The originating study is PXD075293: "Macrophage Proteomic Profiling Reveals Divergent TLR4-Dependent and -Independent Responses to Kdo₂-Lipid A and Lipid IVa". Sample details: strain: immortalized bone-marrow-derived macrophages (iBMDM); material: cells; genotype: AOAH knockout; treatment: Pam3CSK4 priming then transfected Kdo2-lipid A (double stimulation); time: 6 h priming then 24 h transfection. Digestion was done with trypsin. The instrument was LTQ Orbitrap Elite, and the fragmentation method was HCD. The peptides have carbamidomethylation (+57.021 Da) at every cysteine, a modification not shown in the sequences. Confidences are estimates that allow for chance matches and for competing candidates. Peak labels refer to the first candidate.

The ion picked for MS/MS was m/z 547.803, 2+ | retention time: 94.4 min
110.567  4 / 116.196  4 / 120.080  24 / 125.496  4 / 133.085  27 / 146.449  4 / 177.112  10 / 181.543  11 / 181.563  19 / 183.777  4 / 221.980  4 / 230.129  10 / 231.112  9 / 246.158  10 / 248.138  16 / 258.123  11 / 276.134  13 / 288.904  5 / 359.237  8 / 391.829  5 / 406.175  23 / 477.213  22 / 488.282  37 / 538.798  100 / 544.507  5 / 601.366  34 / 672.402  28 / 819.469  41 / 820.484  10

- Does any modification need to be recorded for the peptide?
  No, none to report.

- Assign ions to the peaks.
  246.158 → y2 +AR
359.237 → y3 +I
488.282 → y4 +E
601.366 → y5 +I
672.402 → y6 +A
819.469 → y7 +F
276.134 → b2 +QF
258.123 → b2-H2O
406.175 → b3-NH3
477.213 → b4-NH3
248.138 → a2
538.798 → prec-H2O++
120.080 → imm F

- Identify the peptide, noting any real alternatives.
  QFFAIEIAR (99%)

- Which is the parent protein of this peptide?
  Protein PBDC1 (Pbdc1, Q9D0B6), residues 141 to 149.

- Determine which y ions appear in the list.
  y2, y3, y4, y5, y6 and y7.

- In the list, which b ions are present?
  b2.

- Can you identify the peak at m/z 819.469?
  m/z 819.469 is due to y7, that is, the last 7 residues (FAIEIAR), charge 1+.